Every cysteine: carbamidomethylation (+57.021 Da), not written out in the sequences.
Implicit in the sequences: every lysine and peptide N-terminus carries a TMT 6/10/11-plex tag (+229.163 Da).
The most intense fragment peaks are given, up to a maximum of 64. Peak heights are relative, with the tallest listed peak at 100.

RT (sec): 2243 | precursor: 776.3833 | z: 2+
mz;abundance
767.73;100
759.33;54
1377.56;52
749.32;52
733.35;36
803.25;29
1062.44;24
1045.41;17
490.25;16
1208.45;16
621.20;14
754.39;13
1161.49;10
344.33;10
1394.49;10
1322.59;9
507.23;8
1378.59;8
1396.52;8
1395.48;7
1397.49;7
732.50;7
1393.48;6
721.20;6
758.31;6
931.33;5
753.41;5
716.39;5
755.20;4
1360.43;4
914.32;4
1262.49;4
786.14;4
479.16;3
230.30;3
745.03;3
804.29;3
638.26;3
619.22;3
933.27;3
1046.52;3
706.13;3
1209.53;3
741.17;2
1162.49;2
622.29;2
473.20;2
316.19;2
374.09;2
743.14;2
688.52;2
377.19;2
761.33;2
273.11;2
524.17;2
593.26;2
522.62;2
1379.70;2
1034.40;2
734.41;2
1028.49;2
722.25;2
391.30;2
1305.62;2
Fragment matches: a1 = 316.19, b1 = 344.33, y3-NH3 = 374.09, y4-NH3 = 473.20, a2 = 479.16, y4 or b2-NH3 = 490.25, b2 = 507.23, a3 = 593.26, y5 = 619.22, b3 = 621.20, b3 M+1 = 622.29, y6 = 706.13, b4 = 749.32, precursor-H2O++ = 767.73, y7 = 803.25, y7 M+1 = 804.29, y8-NH3 = 914.32, y8 = 931.33, b6 = 933.27, y9 = 1045.41, y9 M+1 = 1046.52, b7 = 1062.44, b8 = 1161.49, b8 M+1 = 1162.49, y10 = 1208.45, y10 M+1 = 1209.53, b9 = 1262.49, b10 = 1377.56, b10 M+1 = 1378.59
Sequence: NYNQPSEVTDR 99%
Modifications: only the fixed ones
Elemental formula: C62[13C]4H103N18[15N]O24
Precursor mass error: -0.5 ppm
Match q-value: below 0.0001
Source protein: CaM kinase-like vesicle-associated protein (Camkv, Q3UHL1)
Organism: Mus musculus
Measured neutral mass: 1550.752 Da
Stretches of unproven order: none

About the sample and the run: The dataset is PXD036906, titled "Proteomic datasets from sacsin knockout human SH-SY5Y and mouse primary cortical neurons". Sample species: Mus musculus. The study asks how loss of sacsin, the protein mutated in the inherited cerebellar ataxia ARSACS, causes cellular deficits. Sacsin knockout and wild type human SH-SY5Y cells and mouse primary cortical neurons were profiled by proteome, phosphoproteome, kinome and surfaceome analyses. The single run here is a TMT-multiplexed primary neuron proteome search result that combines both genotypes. Cleavage enzyme: trypsin. The fragmentation method was CID. Fragments were measured at unit resolution, so match them within 0.5 m/z.